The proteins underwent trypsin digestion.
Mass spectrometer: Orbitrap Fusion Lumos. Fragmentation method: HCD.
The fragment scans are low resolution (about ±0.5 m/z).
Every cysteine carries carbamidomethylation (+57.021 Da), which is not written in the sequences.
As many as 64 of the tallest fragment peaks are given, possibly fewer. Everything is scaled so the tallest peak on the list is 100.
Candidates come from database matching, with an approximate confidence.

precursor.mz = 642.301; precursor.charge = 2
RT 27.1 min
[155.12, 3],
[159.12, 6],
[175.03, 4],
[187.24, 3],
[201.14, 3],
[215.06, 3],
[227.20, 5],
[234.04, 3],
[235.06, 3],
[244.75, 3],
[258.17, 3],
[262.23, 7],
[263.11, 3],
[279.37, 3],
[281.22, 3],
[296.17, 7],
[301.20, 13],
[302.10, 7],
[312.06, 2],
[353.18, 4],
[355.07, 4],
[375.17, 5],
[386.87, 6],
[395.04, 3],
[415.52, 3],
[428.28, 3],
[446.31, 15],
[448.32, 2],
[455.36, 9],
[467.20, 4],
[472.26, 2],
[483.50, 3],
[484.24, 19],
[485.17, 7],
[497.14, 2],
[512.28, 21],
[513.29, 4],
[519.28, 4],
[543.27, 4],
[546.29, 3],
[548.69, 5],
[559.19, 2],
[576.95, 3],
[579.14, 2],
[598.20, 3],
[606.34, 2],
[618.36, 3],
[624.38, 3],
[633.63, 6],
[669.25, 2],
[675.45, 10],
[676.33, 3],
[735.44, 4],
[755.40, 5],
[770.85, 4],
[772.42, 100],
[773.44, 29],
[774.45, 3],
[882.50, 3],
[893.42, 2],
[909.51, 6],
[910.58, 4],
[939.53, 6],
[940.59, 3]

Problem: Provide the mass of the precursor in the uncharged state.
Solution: Neutral mass: 1282.587 Da; formula: (m/z − 1.00728) × 2.

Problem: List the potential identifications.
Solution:
1. MGWHPGVAGESR | 0.99

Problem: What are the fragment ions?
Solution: 772.42 [y8] | 773.44 [y8+i] | 512.28 [b4] | 484.24 [a4] | 446.31 [y9-18(2+)] | 675.45 [y7] | 455.36 [y9(2+)] | 262.23 [y2] | 909.51 [y9] | 159.12 [W immonium] | 755.40 [y8-17] | 375.17 [b3] | 513.29 [b4+i] | 910.58 [y9+i] | 519.28 [y5] | 676.33 [y7+i] | 618.36 [y6] | 448.32 [y4] | 893.42 [b9]

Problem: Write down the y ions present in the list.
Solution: y2, y4, y5, y6, y7, y8 and y9.

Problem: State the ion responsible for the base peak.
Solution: Ion: y8. m/z: 772.42. Corresponds to the last 8 residues (PGVAGESR), charge 1+.